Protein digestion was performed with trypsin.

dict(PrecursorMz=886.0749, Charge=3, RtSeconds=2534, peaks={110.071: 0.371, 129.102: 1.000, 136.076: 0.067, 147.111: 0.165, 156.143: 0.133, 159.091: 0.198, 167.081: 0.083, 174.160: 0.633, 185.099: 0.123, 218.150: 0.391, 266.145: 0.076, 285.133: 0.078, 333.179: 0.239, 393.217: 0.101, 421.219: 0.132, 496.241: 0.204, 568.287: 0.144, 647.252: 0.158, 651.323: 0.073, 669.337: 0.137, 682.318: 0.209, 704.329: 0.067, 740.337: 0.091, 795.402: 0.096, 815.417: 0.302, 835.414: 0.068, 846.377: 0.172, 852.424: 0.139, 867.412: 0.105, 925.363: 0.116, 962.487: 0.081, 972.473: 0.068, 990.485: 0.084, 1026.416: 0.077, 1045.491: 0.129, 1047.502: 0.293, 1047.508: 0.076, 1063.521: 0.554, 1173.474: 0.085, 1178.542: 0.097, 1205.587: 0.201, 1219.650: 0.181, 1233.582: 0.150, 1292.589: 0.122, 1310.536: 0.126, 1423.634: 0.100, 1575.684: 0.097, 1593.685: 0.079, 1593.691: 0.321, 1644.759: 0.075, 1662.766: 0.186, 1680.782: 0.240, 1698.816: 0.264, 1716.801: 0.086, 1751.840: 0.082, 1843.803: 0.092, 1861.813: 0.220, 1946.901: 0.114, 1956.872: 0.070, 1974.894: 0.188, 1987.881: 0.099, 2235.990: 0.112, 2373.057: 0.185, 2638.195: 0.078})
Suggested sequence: PSVHFTPSHGWMNDPNGLWYDAK 99%
Mods: none; Elemental formula: C122H166N32O34S; Theoretical neutral mass: 2655.1965 Da; Precursor mass error: +2.4 ppm; Matched intensity: 65%; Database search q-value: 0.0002; Neutral mass: 2655.203 Da; Stretches of unproven order: P1-V3, P7-H9, P15-N16
Labelled peaks:
| m/z | ion |
|---|---|
| 110.071 | immonium H |
| 129.102 | y_1-H2O |
| 136.076 | immonium Y |
| 147.111 | y_1 |
| 159.091 | immonium W |
| 167.081 | b_2-H2O |
| 218.150 | y_2 |
| 285.133 | int. HF |
| 333.179 | y_3 |
| 421.219 | b_4 |
| 496.241 | y_4 |
| 568.287 | b_5 |
| 651.323 | b_6-H2O |
| 669.337 | b_6 |
| 682.318 | y_5 |
| 795.402 | y_6 |
| 835.414 | b_8-H2O |
| 852.424 | y_7 |
| 962.487 | a_9 |
| 972.473 | b_9-H2O |
| 990.485 | b_9 |
| 1047.502 | b_10 |
| 1063.521 | y_9 |
| 1178.542 | y_10 |
| 1205.587 | a_11 |
| 1233.582 | b_11 |
| 1292.589 | y_11 |
| 1423.634 | y_12 |
| 1575.684 | b_14-H2O |
| 1593.691 | b_14 |
| 1843.803 | b_17-H2O |
| 1861.813 | b_17 |
| 1946.901 | a_18 |
| 1956.872 | b_18-H2O |
| 1974.894 | b_18 |
| 1987.881 | y_17 |
| 2235.990 | y_19 |
| 2373.057 | y_20 |